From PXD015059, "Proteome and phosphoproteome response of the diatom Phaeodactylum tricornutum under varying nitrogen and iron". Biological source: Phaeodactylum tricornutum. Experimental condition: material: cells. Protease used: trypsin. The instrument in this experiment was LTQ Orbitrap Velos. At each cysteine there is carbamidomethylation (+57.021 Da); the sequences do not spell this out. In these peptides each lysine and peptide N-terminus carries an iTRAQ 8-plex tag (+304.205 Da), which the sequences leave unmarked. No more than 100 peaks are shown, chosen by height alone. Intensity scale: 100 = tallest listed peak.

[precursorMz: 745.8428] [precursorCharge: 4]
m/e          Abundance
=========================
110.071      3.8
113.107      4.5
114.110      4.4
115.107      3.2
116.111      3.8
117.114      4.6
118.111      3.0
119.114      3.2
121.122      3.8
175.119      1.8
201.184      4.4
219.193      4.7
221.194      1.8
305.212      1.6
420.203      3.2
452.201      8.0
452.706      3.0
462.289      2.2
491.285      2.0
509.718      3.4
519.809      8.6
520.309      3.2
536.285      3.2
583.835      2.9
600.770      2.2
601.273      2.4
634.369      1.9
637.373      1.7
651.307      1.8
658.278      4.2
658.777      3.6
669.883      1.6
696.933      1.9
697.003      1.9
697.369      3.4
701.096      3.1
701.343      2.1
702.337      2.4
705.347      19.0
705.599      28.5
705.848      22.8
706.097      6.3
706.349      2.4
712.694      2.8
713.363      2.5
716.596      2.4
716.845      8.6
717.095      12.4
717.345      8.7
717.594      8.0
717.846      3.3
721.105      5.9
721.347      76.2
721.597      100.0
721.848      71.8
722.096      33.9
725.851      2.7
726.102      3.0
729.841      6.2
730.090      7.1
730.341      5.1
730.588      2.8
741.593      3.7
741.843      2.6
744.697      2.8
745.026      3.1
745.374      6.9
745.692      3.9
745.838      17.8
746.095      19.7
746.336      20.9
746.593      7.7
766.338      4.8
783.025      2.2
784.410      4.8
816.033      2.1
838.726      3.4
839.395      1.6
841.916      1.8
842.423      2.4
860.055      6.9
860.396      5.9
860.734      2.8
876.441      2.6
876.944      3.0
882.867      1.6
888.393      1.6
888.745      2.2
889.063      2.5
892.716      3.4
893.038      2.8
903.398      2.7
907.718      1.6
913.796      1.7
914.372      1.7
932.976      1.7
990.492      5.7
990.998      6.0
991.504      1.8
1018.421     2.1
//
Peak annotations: y1+ 175.119, y4+ 536.285, y5+ 651.307, y6+ 766.338, y7+ 903.398, y7++ 452.201, y8+ 1018.421, y8++ 509.718, b1+ 491.285, b3++ 519.809, b4++ 583.835, b5++ 634.369, b6++ 669.883, b8++ 784.410, b9++ 841.916, y6-CH4SO+ 702.337, y7-CH4SO+ 839.395, y7-CH4SO++ 420.203, y10-H3PO4++ 600.770, y11-H3PO4++ 658.278, b10-H3PO4++ 876.441, b11-H3PO4++ 932.976, b12-H3PO4++ 990.492, precursor-H3PO4++++ 721.347, precursor-CH4SO++++ 729.841, precursor-NH3++++ 741.593, precursor++++ 745.838, Imm-H 110.071, tag ion 305.212, tag reporter 113.107, tag reporter 114.110, tag reporter 115.107, tag reporter 116.111, tag reporter 117.114, tag reporter 118.111, tag reporter 119.114, tag reporter 121.122, y7++ iso1 452.706, b3++ iso1 520.309, y10-H3PO4++ iso1 601.273, y11-H3PO4++ iso1 658.777, precursor-H3PO4++++ iso1 721.597, precursor-H3PO4++++ iso2 721.848, precursor-H3PO4++++ iso3 722.096, precursor-CH4SO++++ iso1 730.090, precursor-CH4SO++++ iso2 730.341, precursor-CH4SO++++ iso3 730.588, precursor-NH3++++ iso1 741.843, precursor++++ iso1 746.095, b9++ iso1 842.423, b10-H3PO4++ iso1 876.944, b12-H3PO4++ iso1 990.998, b12-H3PO4++ iso2 991.504
Proposed sequence: WKDQTANDDS(ph)LDHDDIM(ox)TR
ID confidence: 99%
Modified residues: phosphorylation on S10 and oxidation on M17; Chemical formula: C107[13C]14H191N34[15N]2O47PS; Calculated monoisotopic mass: 2979.3531 Da; Precursor mass error: -3.7 ppm; Matched intensity: 66%; Bond coverage: 13 of 18; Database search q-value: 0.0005; Neutral mass: 2979.342 Da